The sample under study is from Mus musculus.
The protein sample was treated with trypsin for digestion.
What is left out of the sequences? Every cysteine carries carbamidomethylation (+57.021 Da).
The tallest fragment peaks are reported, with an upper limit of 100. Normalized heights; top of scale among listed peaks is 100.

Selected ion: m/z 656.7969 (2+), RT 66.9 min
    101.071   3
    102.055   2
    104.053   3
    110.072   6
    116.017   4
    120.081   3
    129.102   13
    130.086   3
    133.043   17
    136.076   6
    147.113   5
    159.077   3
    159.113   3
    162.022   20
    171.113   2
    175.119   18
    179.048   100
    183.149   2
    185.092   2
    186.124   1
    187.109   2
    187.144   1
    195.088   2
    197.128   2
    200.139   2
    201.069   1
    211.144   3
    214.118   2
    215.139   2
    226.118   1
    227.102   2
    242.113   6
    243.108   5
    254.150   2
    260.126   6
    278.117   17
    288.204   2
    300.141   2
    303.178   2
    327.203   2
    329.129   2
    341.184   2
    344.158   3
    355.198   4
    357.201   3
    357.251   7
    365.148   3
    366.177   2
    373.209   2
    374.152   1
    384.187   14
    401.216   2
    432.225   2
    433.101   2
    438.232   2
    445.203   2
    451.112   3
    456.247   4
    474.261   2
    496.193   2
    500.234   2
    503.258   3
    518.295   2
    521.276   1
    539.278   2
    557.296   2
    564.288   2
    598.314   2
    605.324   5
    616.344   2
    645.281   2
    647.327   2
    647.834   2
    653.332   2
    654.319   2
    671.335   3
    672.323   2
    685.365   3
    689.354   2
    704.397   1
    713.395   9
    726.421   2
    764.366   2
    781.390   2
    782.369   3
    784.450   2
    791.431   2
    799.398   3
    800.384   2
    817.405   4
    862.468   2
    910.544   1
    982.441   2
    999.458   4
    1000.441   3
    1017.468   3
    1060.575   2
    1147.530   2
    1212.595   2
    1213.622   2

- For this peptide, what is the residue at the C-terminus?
  Cysteine (C)

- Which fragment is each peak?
  179.048 [y1], 278.117 [y2], 365.148 [y3], 496.193 [y4], 159.077 [b2], 260.126 [b3], 373.209 [b4], 474.261 [b5], 689.354 [b7], 817.405 [b8], 242.113 [b3-H2O], 355.198 [b4-H2O], 456.247 [b5-H2O], 557.296 [b6-H2O], 671.335 [b7-H2O], 672.323 [b7-NH3], 799.398 [b8-H2O], 800.384 [b8-NH3], 1017.468 [b10-H2O], 344.158 [int. TNQ], 374.152 [int. NQM], 445.203 [int. TTNQ], 101.071 [imm. Q], 104.053 [imm. M], 133.043 [imm. C(cam)]

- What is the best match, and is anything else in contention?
  TGTLTTNQMSVC (99%)

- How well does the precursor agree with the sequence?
  Using the theoretical m/z of 656.7972, one obtains an error of -0.5 ppm.

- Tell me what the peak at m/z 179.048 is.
  The signal at m/z 179.048 is annotated y1: the last residue (C), charge 1+.

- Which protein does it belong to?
  Sarcoplasmic/endoplasmic reticulum calcium ATPase 1 (Atp2a1, Q8R429), residues 353 to 364 (other genes whose proteins hold it: 2).

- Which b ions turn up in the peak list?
  b2, b3, b4, b5, b7 and b8.